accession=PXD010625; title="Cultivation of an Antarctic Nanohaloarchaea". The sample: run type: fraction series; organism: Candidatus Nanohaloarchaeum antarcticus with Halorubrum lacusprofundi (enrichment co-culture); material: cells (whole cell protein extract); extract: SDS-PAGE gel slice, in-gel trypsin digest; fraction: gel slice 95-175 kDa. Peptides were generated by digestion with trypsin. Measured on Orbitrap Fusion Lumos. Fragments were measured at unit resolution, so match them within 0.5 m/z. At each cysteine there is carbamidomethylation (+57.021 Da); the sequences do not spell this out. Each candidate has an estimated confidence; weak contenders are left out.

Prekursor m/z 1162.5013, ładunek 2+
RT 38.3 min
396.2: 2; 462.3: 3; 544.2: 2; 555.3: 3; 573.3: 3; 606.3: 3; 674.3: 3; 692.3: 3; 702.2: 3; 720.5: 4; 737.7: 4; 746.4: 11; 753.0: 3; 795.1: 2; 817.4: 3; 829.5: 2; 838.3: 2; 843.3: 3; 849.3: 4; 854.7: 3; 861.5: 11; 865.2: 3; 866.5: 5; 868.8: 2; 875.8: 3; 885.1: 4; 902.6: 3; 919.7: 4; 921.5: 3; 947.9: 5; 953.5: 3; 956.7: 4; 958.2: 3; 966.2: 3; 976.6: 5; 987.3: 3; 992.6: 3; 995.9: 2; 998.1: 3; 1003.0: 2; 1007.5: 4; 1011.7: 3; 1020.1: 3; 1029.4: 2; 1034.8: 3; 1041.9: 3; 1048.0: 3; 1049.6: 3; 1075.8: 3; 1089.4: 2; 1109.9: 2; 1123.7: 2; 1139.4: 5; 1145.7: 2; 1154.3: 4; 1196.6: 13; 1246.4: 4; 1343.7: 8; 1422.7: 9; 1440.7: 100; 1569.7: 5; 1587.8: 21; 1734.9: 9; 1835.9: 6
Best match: MNGGETFFPFGYDDNGIASER
Conf.: confident, 99%
Molecular formula: C102H142N26O35S; Monoisotopic mass: 2322.9852 Da; Precursor mass error: +1.2 ppm; Explained intensity: 61%; Cleavages seen: 11 of 20; Measured neutral mass: 2322.988 Da
Matched peaks: y13 = 1440.7; y14 = 1587.8; y11 = 1196.6; y7 = 746.4; y8 = 861.5; y13-H2O = 1422.7; y15 = 1734.9; y12 = 1343.7; y16 = 1835.9; y14-H2O = 1569.7; b8-H2O = 866.5; y9 = 976.6; b7-NH3 = 720.5; a9 = 953.5; y4 = 462.3; y18(2+) = 1011.7; b6-NH3 = 573.3